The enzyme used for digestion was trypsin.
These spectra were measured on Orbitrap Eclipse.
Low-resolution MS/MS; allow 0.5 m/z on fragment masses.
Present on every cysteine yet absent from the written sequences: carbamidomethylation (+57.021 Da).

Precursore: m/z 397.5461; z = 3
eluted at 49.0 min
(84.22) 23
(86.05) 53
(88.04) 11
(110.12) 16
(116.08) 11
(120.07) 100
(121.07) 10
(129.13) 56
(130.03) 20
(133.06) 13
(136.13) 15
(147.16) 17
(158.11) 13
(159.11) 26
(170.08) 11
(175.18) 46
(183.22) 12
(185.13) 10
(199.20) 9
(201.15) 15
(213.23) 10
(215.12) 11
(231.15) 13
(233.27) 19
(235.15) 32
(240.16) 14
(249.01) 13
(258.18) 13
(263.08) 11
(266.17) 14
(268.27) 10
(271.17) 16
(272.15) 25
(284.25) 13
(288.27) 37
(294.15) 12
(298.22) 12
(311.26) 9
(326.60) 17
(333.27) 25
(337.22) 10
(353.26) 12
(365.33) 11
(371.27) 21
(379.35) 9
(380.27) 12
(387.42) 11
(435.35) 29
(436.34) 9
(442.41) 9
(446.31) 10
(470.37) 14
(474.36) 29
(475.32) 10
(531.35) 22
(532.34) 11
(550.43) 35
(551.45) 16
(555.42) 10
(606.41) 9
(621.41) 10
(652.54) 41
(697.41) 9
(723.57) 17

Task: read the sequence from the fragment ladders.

Converting the precursor at m/z 397.5461 (3+) to neutral mass gives 1189.616 Da.

From the C-terminus, the y series, with water plus one proton (19.018) as its origin:
y1 147.16: +128.14 = K/Q
y2 333.27: +186.11 = W
y3 446.31: +113.04 = L/I
y4 606.41: +160.10 = C(+57.02)
What remains between the final y ion and the whole peptide (MH+)? 584.21 = a gap of unknown composition

b series read N-terminus first; origin at a proton (1.007):
b2 258.18: +257.17 = possibly A + W, or C(+57.02) + P, or E + K/Q, or R + T
b3 371.27: +113.09 = L/I
b4 470.37: +99.10 = V

Given the precursor mass, the b ion at 470.37 and the y ion at 606.41 break bonds that are 114.85 apart: D

These singly charged ions give only part of the sequence: (257.17 Da)LVDCLW(K/Q). Leu and Ile weigh the same, so both are written L.

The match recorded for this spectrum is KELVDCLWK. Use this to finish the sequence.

Gap 257.17 -> KE (257.138)
Calculated mass 1189.617 Da; observed 1189.616 Da.

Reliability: 99%
Fragment assignments:
86.05: immonium L/I
129.13: y1-H2O
147.16: y1
159.11: immonium W
240.16: b2-H2O
258.18: b2
333.27: y2
371.27: b3
446.31: y3
470.37: b4
606.41: y4